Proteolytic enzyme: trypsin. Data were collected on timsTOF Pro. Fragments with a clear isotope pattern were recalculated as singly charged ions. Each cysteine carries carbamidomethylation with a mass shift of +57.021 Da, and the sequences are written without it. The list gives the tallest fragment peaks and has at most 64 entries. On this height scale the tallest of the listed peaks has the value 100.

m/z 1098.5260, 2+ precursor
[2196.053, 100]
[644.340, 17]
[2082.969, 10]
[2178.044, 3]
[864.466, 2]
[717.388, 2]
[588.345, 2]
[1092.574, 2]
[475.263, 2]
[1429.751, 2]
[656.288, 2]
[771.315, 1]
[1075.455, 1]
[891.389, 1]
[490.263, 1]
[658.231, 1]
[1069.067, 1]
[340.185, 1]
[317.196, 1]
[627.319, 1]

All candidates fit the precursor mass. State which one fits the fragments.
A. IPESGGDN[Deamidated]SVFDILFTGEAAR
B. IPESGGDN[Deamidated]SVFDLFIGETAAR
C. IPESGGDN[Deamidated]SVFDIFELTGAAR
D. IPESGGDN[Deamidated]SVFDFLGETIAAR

IPESGGDN[Deamidated]SVFDIFELTGAAR (C).

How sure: 0.98
Fragment matches: y3 = 317.196 | b3 = 340.185 | y5 = 475.263 | y6 = 588.345 | b7 = 656.288 | y7 = 717.388 | b8 = 771.315 | y8 = 864.466 | y10 = 1092.574 | y20 = 2082.969 | precursor = 2196.053